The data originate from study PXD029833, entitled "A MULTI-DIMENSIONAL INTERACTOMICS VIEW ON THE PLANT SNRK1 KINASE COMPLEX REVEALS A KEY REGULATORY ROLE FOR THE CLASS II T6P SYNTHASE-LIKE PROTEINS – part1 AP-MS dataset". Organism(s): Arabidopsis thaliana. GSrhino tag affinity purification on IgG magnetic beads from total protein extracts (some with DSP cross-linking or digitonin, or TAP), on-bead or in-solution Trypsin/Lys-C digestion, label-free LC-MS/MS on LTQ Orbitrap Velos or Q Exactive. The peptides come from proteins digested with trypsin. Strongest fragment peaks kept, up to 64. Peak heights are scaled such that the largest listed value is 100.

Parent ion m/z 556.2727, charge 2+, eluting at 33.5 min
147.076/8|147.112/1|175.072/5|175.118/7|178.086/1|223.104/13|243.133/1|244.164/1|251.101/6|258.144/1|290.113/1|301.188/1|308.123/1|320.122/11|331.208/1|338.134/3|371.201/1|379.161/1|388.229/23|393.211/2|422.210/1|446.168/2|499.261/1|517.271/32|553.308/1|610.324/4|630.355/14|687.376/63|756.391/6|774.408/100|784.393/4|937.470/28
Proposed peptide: SSYSGIEGGVR
Confidence in the match: 99%
Elemental formula: C46H74N14O18
Calculated mass: 1110.5306 Da
Precursor error: +0.3 ppm
Peptide ends: one end was not made by the enzyme
Order not shown by the fragments: G9-V10
Labelled peaks: y1 at 175.118 | y3 at 331.208 | y4 at 388.229 | y5 at 517.271 | y6 at 630.355 | y7 at 687.376 | y8 at 774.408 | y9 at 937.470 | b2 at 175.072 | b3 at 338.134 | y4-NH3 at 371.201 | y5-H2O at 499.261 | y8-H2O at 756.391 | b3-H2O at 320.122 | a2 at 147.076 | IE internal at 243.133 | SY internal at 251.101 | SGI internal at 258.144 | YSG-H2O internal at 290.113 | YSG internal at 308.123